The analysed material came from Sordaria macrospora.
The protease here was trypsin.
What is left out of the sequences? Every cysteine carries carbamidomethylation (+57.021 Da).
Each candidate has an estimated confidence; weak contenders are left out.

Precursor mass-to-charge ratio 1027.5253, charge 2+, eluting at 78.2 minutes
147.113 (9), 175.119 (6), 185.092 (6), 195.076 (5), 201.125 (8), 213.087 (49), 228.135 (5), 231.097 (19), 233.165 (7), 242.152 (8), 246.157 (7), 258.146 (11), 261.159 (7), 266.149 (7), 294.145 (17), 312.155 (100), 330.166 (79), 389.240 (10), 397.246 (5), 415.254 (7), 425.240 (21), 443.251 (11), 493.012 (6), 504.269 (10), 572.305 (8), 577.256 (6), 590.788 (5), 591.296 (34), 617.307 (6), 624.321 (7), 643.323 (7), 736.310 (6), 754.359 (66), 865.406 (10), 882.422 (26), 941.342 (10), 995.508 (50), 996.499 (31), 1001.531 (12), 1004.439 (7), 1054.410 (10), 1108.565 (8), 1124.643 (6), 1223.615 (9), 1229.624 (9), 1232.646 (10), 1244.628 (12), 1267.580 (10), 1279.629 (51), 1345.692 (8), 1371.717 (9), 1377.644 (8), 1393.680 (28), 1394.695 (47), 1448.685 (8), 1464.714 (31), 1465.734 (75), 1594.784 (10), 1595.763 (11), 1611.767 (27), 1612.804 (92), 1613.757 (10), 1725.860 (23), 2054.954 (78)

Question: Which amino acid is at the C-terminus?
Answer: K, that is, lysine.

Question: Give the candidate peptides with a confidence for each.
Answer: ETVIFANGNILQYSDLEK 99%

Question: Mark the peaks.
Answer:
| m/z | ion |
|---|---|
| 147.113 | y1 |
| 389.240 | y3 |
| 504.269 | y4 |
| 591.296 | y5 |
| 754.359 | y6 |
| 882.422 | y7 |
| 995.508 | y8 |
| 1279.629 | y11 |
| 1393.680 | y12 |
| 1464.714 | y13 |
| 231.097 | b2 |
| 330.166 | b3 |
| 443.251 | b4 |
| 258.146 | y2-H2O |
| 865.406 | y7-NH3 |
| 1594.784 | y14-NH3 |
| 213.087 | b2-H2O |
| 312.155 | b3-H2O |
| 425.240 | b4-H2O |
| 572.305 | b5-H2O |
| 415.254 | a4 |
| 201.125 | internal-TV |
| 228.135 | internal-NI |
| 233.165 | internal-IF-CO |
| 242.152 | internal-LQ |
| 261.159 | internal-IF |
| 1394.695 | y12 13C |